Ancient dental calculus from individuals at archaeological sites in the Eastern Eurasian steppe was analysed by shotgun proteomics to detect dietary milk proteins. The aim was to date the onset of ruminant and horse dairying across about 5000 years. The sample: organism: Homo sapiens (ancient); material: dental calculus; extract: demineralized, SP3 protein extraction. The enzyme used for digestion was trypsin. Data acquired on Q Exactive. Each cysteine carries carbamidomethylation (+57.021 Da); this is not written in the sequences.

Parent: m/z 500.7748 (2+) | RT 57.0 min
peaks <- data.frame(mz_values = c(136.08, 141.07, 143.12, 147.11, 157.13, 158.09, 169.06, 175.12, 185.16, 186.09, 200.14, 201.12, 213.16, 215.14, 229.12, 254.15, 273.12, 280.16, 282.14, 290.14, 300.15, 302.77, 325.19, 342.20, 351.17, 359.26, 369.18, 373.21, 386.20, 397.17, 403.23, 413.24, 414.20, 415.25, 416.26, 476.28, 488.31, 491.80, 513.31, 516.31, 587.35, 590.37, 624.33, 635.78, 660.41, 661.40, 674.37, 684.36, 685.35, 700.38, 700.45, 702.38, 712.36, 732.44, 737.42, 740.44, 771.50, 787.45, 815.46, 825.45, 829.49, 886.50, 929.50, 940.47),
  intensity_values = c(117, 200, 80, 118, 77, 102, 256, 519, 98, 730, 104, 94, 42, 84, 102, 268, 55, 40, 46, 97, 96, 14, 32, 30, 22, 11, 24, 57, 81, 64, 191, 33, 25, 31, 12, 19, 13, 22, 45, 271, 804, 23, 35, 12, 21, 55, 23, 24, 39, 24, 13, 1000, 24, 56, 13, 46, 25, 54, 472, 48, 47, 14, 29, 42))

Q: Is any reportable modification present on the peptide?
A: Yes, the following: deamidation on N4.

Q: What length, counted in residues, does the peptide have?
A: Residues: 9.

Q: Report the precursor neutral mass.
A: In daltons, 999.535, from (m/z − 1.00728) × 2.

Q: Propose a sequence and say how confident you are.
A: ANIN[Deamidated]ALLDR (almost certain)

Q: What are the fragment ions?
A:
158.09,a2
169.06,b2-NH3
175.12,y1
186.09,b2
201.12,internal IN[Deamidated]-CO
229.12,internal IN[Deamidated]
273.12,y2-NH3
282.14,b3-NH3
290.14,y2
300.15,internal IN[Deamidated]A
342.20,internal LLD
386.20,y3-NH3
397.17,b4-NH3
403.23,y3
413.24,internal IN[Deamidated]AL
414.20,b4
516.31,y4
587.35,y5
684.36,y6-H2O
685.35,y6-NH3
702.38,y6
815.46,y7
929.50,y8

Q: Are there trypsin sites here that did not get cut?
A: No missed cleavages.

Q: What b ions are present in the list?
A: b2 and b4.